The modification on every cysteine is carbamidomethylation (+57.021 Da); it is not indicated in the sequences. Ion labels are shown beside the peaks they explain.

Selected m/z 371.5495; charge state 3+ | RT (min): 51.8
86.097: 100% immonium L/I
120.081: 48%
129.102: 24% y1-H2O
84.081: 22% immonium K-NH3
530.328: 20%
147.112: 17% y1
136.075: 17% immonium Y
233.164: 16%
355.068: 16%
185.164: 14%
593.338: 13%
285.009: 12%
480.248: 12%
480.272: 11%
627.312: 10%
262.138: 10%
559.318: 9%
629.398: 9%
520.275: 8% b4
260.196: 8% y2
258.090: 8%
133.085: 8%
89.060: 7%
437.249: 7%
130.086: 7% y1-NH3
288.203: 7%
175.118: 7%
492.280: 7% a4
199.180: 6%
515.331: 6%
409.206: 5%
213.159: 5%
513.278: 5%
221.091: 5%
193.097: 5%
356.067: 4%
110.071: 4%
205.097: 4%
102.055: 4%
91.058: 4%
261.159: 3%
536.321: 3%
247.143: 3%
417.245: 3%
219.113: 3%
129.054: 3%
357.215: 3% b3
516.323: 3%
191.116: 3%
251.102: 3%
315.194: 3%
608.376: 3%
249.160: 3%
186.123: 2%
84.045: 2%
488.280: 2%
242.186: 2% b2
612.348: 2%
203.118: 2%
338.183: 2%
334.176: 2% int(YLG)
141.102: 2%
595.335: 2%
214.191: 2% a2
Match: KIDYLGYIK
Certainty: near certain, 99%
Mods: none
Elemental formula: C54H85N11O14
Theoretical neutral mass: 1111.6277 Da
Intensity explained: 38%
Neutral mass: 1111.627 Da

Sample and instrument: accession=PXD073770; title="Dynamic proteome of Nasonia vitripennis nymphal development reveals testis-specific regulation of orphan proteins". The analysed material came from Nasonia vitripennis. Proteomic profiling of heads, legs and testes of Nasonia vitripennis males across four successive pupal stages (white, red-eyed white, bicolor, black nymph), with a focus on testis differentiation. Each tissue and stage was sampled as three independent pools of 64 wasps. The peptides come from proteins digested with trypsin. Spectrometer: Q Exactive HF.